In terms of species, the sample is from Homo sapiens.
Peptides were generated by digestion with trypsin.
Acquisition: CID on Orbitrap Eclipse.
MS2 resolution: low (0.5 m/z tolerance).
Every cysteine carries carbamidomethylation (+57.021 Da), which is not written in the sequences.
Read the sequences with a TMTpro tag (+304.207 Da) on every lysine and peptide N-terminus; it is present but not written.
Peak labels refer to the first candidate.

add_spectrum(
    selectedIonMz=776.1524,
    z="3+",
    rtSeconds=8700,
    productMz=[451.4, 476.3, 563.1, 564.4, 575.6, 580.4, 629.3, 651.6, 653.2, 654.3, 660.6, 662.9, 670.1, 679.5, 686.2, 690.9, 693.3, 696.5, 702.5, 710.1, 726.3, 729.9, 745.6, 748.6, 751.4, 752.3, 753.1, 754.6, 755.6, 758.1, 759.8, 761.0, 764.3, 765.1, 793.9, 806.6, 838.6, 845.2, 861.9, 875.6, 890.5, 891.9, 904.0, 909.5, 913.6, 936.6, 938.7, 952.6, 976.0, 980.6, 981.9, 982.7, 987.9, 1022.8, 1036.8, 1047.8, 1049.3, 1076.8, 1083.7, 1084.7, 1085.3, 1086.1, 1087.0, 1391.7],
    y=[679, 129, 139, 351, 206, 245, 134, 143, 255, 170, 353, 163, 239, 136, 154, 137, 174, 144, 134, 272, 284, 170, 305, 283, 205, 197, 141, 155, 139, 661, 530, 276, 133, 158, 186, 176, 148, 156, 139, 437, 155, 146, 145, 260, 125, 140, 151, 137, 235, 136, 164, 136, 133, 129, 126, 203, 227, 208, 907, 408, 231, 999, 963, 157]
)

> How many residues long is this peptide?
12 residues.

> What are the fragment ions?
y1+ +K (451.4) | y2+ +E (580.4) | y3+ +A (651.6) | y5+ +EE (909.5) | y6+ +L (1022.8) | y10++ (890.5) | b3+ +ELL (660.6) | b6++ +VLK (653.2) | b9++ +LEE (838.6)

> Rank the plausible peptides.
1) ELLVLKLEEAEK [almost certain]

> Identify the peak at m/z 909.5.
m/z 909.5, ion y5+, the last 5 residues (EEAEK), charge 1+.